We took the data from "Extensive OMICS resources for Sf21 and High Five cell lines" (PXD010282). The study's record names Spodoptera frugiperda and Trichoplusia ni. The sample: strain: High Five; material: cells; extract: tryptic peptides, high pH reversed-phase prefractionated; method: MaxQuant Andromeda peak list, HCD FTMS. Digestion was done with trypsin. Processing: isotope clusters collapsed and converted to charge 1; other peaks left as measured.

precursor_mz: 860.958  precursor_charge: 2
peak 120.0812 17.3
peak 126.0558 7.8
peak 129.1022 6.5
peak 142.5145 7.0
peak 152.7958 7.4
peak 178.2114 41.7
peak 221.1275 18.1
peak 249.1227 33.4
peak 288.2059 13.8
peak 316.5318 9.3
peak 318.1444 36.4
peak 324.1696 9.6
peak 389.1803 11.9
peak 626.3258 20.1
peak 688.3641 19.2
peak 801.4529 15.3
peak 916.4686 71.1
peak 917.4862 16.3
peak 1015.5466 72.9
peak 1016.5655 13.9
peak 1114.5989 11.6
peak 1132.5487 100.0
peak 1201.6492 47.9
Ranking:
1) TFSALSVVN(+0.98)LANNEIK, 85%
Elemental formula: C76H125N19O26
Matched intensity: 59%
Bond coverage: 7 of 15
Observed mass: 1719.901 Da
Order not shown by the fragments: T1-F2, S3-L5, A11-K16
Fragment annotation:
y9	1015.5466
y8	916.4686
y11	1201.6492
b3-H2O	318.1444
b2	249.1227
y6	688.3641
a2	221.1275
F immonium	120.0812
y7	801.4529
b4-H2O	389.1803
y10	1114.5989
y1-H2O	129.1022